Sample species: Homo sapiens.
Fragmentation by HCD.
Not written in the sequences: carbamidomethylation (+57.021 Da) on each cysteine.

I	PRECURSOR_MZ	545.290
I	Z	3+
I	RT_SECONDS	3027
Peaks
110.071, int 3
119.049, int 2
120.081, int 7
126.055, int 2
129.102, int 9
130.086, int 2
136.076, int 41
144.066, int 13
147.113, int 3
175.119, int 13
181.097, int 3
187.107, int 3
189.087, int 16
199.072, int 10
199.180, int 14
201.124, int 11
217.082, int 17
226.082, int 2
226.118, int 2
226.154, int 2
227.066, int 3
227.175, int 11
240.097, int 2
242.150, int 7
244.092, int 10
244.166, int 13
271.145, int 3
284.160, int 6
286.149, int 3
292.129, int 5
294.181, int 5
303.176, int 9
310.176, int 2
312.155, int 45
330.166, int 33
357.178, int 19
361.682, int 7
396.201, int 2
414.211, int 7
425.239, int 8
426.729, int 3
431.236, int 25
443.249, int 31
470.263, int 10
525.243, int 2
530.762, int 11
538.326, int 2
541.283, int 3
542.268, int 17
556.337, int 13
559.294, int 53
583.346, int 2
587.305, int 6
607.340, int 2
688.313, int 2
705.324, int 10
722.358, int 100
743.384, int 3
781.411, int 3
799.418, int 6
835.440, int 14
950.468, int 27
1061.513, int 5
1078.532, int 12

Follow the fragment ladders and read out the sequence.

Precursor m/z 545.290 at 3+ works out to 1632.848 Da neutral mass.

With water plus a proton (19.018) as the starting point, the y ladder from the C-terminus reads:
y1 175.119: +156.101 = R
y2 303.176: +128.057 = Q
y3 431.236: +128.060 = Q
y4 559.294: +128.058 = Q
y5 722.358: +163.064 = Y
y6 835.440: +113.082 = L/I
y7 950.468: +115.028 = D
y8 1078.532: +128.064 = Q
Delta mass, final y ion to intact peptide (MH+): 555.32 = residues left unassigned

b ions in order from the N-terminus, measured from a proton (1.007):
b2 217.082: +216.075 = maybe D + T, or E + S; order not shown
b3 330.166: +113.084 = L/I
b4 443.249: +113.083 = L/I
b5 556.337: +113.088 = L/I
b7 799.418: +243.081 = maybe D + Q, or E + N, or G + W; order not shown

The steps fix (216.075 Da)LLLQDLYQQQR, where a mass stands for residues that they leave open. Read L as L or I.

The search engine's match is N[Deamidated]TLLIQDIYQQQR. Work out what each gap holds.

The gap of 216.075 is N[Deamidated]T, calculated 216.075.
The whole peptide comes to 1632.847 Da, against 1632.848 measured.

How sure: 99%
Peak assignments: 722.358: y5, 559.294: y4, 312.155: b3-H2O, 136.076: Imm-Y, 330.166: b3, 443.249: b4, 950.468: y7, 431.236: y3, 357.178: internal IQD, 542.268: y4-NH3, 217.082: b2, 189.087: a2, 835.440: y6, 199.180: internal LL-CO, 175.119: y1, 556.337: b5, 1078.532: y8, 530.762: y8-H2O^2, 227.175: internal LL, 705.324: y5-NH3, 244.092: internal QD, 199.072: b2-H2O, 470.263: internal LIQD, 303.176: y2, 425.239: b4-H2O, 414.211: y3-NH3, 361.682: y5^2, 242.150: internal IQ, 587.305: y9-H2O^2, 799.418: b7, 292.129: internal YQ, 781.411: b7-H2O, 286.149: y2-NH3, 541.283: y4-H2O, 538.326: b5-H2O